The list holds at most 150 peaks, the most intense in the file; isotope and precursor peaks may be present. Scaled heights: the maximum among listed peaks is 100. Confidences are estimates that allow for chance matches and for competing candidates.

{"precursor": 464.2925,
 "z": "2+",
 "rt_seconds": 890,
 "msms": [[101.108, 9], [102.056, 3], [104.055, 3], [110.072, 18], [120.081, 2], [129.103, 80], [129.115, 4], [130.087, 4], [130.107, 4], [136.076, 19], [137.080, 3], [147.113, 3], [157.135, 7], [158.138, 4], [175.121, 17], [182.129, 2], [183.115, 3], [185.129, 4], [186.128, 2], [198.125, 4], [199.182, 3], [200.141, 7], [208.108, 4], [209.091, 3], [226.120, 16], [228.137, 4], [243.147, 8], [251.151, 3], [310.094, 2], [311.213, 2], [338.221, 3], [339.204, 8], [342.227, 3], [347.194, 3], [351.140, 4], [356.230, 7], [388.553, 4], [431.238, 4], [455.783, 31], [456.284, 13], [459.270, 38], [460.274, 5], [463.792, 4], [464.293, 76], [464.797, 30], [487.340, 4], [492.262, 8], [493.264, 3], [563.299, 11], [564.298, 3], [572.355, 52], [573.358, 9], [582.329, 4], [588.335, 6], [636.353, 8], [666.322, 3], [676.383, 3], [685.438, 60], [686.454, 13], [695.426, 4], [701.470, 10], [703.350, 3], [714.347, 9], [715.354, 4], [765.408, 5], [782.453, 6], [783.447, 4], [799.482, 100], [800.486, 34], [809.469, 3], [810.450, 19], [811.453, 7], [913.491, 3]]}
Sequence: KNLLGNLR 99%
Modified residues: none | Chemical formula: C40H74N14O11 | Theoretical neutral mass: 926.5661 Da | Intensity explained: 61% | Bond coverage: 5 of 7 | Protein: Nuclease SbcCD subunit C (DEACI_0396, A0A8S0VVR2) | Protein positions: 368-375 | Organism: Acididesulfobacillus acetoxydans | Observed mass: 926.570 Da | Order not shown by the fragments: G5-L7
Fragment assignments: 175.121 -> y1+ +R; 459.270 -> y4+ +GNL; 572.355 -> y5+ +L; 685.438 -> y6+ +L; 799.482 -> y7+ +N; 243.147 -> b2+ +KN; 356.230 -> b3+ +L; 782.453 -> y7-NH3+; 226.120 -> b2-NH3+; 338.221 -> b3-H2O+; 339.204 -> b3-NH3+; 101.108 -> a1+; 455.783 -> p-NH3++; 464.293 -> p++; 200.141 -> int. NL-CO; 228.137 -> int. NL; 129.115 -> R immonium; 456.284 -> p-NH3++ 13C; 460.274 -> y4+ 13C; 464.797 -> p++ 13C; 573.358 -> y5+ 13C; 800.486 -> y7+ 13C

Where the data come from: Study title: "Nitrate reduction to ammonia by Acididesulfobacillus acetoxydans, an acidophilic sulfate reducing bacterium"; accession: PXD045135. Source species: Acididesulfobacillus acetoxydans. Sample details: strain: DSM 29876; material: cells; medium: anoxic basal medium with glycerol and yeast extract; time: mid-exponential phase; treatment: nitrate as electron acceptor (20 mM nitrate). Proteins were digested with trypsin. MS/MS on Orbitrap Exploris 480, fragmentation by HCD.